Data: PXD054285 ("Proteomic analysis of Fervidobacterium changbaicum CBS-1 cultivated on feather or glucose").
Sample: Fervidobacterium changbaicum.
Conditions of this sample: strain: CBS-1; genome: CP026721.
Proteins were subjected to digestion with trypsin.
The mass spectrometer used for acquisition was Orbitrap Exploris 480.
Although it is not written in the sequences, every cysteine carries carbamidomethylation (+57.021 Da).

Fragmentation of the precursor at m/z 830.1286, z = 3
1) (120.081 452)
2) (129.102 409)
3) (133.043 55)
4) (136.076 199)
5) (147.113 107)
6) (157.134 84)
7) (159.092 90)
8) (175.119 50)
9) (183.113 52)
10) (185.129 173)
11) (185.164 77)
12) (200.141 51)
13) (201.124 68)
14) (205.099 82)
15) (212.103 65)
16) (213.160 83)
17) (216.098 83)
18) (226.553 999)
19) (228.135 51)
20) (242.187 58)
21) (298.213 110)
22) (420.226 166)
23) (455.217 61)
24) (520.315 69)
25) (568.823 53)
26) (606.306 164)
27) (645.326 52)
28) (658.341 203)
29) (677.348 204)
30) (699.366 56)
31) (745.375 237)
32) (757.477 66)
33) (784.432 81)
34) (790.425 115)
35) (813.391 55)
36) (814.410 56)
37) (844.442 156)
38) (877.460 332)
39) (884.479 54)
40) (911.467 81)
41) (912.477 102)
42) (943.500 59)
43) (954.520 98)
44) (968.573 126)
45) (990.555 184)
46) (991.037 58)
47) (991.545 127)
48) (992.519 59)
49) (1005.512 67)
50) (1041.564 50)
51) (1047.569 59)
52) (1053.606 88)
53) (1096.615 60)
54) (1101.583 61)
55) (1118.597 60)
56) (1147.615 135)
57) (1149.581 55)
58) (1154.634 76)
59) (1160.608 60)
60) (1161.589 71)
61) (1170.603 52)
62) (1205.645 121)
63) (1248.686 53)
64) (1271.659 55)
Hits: {"LAIVLDDKVQFVGFVVSPIEDGK": "90%"}
Modified residues: none; Molecular formula: C116H186N26O34; Error: +0.6 ppm; Explained intensity: 26%; Bonds covered: 6 of 22; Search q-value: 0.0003; Protein's organism: Fervidobacterium changbaicum; Observed mass: 2487.364 Da
Marked peaks: 120.08 is imm(F) | 129.10 is y(1)-H2O | 147.11 is y(1) | 157.13 is a(2) | 185.13 is b(2) | 298.21 is b(3) | 455.22 is PIED internal | 658.34 is y(6) | 745.38 is y(7) | 844.44 is y(8)
Likely co-fragmented peptide: IKQIADDLGVTMSQLSIAWCLK (3+), giving 242.19 is b(2) | 420.23 is y(3) | 606.31 is y(4) | 677.35 is y(5) | 790.43 is y(6) | 877.46 is y(7) | 1118.60 is y(9) | 1205.65 is y(10)